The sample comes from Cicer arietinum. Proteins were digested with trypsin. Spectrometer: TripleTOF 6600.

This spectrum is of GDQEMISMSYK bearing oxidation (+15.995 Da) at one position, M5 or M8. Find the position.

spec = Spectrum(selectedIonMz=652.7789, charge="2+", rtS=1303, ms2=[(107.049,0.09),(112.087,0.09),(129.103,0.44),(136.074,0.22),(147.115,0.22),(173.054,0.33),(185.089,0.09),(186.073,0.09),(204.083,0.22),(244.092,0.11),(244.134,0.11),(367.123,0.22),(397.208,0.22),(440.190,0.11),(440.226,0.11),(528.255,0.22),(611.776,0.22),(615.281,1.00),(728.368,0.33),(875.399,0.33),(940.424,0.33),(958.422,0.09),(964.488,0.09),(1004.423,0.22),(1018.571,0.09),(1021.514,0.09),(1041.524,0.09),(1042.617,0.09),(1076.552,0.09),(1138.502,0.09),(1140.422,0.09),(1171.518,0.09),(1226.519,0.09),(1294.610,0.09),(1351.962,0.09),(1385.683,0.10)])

What is seen for y4 at 528.255, y5 at 615.281 and y6 at 728.368 fits M5 and does not fit M8. The modification is located at M5, i.e. GDQEM(ox)ISMSYK.

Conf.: 0.99
Peak annotations:
129.103,y1-H2O
136.074,imm(Y)
147.115,y1
173.054,b2
244.092,internal DQ
397.208,y3
528.255,y4
615.281,y5
728.368,y6
875.399,y7
1004.423,y8
1140.422,b10-H2O